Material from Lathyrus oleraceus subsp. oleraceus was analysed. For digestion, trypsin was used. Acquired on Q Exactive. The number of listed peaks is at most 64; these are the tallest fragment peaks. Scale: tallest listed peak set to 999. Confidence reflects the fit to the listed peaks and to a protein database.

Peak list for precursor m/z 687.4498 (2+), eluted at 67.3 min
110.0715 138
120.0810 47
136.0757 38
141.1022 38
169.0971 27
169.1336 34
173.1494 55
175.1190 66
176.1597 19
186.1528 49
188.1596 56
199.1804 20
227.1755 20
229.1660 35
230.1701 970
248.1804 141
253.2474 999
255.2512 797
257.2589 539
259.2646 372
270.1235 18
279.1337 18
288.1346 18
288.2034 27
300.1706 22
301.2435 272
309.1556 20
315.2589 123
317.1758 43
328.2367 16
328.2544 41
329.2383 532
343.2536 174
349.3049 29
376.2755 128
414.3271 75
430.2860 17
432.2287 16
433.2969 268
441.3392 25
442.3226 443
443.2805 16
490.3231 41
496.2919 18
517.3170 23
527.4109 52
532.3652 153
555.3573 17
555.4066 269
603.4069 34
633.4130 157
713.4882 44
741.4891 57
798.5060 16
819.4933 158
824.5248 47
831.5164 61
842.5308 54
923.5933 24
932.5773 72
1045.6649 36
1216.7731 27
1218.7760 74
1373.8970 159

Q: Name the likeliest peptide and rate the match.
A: {"[+229.1629]-VIIWTVGK[+229.1629]": "99%"}

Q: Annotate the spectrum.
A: tag ion = 230.17, a1 = 301.24, b1 = 329.24, y1 = 376.28, a2 = 414.33, y2 = 433.30, b2 = 442.32, a3 = 527.41, y3 = 532.37, b3 = 555.41, y4 = 633.41, a4 = 713.49, b4 = 741.49, y5 = 819.49, b5-H2O = 824.52, b5 = 842.53, b6-H2O = 923.59, y6 = 932.58, y7 = 1045.66, precursor = 1373.90

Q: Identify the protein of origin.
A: Protein transport protein S13 B (KIW84_057705, A0A9D5AMZ8, Pisum sativum), residues 237 to 244.

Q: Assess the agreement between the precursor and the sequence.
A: That is an error of +0.2 ppm, since the calculated m/z is 687.4497.